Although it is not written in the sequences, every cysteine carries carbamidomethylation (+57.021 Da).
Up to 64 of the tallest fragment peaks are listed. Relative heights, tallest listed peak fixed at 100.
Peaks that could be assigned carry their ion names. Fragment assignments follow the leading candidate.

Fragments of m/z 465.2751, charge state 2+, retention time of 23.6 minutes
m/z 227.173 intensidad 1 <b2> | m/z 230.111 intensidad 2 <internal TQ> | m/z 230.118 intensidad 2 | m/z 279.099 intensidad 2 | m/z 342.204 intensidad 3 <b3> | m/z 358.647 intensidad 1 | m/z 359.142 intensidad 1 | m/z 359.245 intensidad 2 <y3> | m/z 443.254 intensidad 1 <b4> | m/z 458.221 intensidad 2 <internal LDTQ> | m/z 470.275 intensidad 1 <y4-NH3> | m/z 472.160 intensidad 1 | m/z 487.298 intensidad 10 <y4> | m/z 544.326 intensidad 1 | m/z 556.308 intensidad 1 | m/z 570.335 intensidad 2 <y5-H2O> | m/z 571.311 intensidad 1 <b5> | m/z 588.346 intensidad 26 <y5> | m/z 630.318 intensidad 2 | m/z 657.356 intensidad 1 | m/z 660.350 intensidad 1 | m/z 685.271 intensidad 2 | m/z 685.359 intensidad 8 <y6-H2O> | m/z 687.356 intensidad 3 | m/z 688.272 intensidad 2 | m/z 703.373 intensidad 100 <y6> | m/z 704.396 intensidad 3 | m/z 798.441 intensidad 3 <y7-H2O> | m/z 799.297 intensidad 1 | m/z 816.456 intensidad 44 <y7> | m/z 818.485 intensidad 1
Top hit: ILDTQIAR, 0.99
Mods: none | Elemental formula: C40H72N12O13 | Calculated mass: 928.5342 Da | Intensity explained: 89% | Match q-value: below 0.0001 | Source protein: TolQ protein (tolQ, A0A0H3CBC4) | Organism: Caulobacter vibrioides | Residues whose order the peaks leave open: I6-R8

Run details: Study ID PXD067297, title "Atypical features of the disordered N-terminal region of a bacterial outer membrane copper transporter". Biological source: Caulobacter vibrioides NA1000. Sample details: strain: NA1000; medium: PYE. Proteolysis was carried out with trypsin. These spectra were measured on timsTOF Pro.